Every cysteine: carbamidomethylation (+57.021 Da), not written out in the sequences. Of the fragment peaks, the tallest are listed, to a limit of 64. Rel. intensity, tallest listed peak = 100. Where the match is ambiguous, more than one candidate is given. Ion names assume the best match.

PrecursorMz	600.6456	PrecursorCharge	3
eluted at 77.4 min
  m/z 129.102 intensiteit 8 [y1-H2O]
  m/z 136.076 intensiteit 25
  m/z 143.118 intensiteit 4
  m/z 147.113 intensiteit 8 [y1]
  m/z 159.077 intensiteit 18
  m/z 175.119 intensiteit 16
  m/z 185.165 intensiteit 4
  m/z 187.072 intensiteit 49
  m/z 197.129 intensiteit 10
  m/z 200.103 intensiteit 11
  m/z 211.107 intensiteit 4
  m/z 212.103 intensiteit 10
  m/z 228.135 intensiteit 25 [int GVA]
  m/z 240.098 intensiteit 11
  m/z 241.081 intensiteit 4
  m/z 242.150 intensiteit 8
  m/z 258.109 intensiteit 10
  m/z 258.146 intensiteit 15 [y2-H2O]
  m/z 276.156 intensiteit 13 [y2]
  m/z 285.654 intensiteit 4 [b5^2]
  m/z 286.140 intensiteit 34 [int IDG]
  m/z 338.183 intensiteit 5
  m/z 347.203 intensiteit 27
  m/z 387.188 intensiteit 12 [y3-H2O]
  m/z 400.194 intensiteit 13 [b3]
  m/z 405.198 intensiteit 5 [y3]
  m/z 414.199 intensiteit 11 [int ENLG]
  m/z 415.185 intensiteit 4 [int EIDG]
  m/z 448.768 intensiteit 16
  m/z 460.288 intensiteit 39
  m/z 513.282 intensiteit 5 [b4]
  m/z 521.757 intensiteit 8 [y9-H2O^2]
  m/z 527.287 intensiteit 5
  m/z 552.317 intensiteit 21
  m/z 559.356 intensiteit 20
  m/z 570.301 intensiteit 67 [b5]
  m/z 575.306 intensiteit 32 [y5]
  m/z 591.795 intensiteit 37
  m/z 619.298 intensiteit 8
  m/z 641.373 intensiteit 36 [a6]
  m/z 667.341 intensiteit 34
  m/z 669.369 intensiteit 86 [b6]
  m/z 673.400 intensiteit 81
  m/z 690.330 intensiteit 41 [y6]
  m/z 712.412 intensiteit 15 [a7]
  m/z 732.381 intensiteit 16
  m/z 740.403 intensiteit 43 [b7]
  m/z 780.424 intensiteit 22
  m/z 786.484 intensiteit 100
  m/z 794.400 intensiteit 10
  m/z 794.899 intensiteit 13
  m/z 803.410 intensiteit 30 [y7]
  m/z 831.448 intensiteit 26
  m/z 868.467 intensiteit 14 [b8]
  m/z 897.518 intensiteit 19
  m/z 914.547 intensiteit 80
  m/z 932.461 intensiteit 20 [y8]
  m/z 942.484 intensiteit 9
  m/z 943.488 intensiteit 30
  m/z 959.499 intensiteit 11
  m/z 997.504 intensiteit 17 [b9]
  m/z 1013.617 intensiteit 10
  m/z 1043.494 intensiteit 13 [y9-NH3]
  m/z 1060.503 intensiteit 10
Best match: RENLGVAQEIDGLEEK (secure, 99%)
Mass error: +4.9 ppm; Matched intensity: 41%; Bond coverage: 12 of 15; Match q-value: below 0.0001; Protein match: Coiled-coil domain-containing protein 167 (Ccdc167, Q9D162); Taxon: Mus musculus; Measured neutral mass: 1798.915 Da; Residues the ladder does not order: R1-N3, G12-L13

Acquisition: Source species: Mus musculus. Ten commonly used mouse syngeneic tumor models were characterised by proteomics, alongside genomics and transcriptomics, to compare them with human tumors for immuno-oncology model selection. Cells grown in vitro and tumors grown in immunocompetent strain-matched mice were split into membrane-enriched and soluble fractions. These runs are membrane fractions, one per model. Digestion protease: trypsin. These are HCD spectra acquired on Q Exactive.